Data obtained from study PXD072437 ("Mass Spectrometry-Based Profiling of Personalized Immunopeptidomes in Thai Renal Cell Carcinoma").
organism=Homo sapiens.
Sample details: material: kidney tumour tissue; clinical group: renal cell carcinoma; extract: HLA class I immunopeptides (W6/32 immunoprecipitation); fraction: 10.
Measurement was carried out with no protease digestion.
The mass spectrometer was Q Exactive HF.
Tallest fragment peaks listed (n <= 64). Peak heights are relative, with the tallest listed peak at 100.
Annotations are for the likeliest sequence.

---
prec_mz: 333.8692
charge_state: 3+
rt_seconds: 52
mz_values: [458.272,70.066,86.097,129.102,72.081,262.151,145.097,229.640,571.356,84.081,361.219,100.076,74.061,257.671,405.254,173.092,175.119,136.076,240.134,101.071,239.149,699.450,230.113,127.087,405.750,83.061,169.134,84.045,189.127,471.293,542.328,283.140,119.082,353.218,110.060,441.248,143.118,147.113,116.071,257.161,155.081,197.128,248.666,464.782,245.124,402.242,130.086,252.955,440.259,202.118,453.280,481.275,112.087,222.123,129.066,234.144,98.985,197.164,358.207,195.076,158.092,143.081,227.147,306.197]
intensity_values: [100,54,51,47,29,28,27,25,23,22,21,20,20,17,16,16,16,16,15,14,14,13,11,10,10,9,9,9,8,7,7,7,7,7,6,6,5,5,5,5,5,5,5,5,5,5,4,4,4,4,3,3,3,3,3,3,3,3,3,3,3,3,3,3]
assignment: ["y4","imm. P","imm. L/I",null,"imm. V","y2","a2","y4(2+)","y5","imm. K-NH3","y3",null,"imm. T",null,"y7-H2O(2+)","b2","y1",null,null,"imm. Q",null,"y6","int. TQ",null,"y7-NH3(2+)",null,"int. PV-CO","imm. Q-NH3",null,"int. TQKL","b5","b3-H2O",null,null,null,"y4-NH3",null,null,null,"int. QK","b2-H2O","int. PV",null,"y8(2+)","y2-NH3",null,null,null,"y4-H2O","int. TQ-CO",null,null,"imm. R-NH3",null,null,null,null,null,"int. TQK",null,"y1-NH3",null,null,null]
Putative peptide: ATQKLPVSR
Confidence: very high
Not ruled out: none found
Molecular formula: C43H78N14O13
Share of listed intensity explained: 70%
Cleavages seen: 8 of 8
Protein: Ras-associated and pleckstrin homology domains-containing protein 1 (RAPH1, Q70E73)
Residues: 117-125
Species: Homo sapiens
Observed mass: 998.586 Da
Stretches of unproven order: none